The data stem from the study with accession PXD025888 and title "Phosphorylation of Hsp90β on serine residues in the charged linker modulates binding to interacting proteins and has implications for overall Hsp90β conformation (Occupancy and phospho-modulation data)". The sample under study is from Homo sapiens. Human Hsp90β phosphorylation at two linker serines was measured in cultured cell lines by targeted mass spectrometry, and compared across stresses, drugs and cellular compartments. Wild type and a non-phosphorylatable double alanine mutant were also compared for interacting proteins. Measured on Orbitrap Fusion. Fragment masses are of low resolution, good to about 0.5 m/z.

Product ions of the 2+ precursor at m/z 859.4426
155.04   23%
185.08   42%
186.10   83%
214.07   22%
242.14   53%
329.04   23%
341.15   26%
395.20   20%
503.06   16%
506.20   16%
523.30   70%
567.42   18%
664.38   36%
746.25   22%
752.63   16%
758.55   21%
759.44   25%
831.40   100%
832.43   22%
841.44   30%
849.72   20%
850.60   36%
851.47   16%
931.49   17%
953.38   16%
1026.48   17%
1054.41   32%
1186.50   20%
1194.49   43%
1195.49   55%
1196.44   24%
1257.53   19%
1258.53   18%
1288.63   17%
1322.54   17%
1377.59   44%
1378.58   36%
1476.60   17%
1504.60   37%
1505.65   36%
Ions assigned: 155.04 (y(1)), 242.14 (y(2)), 341.15 (y(3)), 664.38 (y(6)), 931.49 (y(8)), 1288.63 (y(11)), 1504.60 (y(13)), 214.07 (b(2)), 953.38 (b(8)), 1054.41 (b(9)), 1377.59 (b(12)), 1476.60 (b(13)), 186.10 (a(2)), 1026.48 (a(9)), 567.42 (y(5) or b(10)-H2O++), 850.60 (p-H2O++), 1378.58 (b(12) M+1), 1505.65 (y(13) M+1)
Proposed peptides: {"NVSEELDR(+10)TPPEVSK(+8)": "99%"}
Elemental formula: C59[13C]12H118N14[15N]6O28; Precursor mass error: +3.3 ppm; Intensity explained: 46%; Backbone bonds with an ion: 8 of 14; Source protein: Splicing factor 3B subunit 3 (SF3B3, Q15393); Protein positions: 1192-1206; Observed mass: 1716.871 Da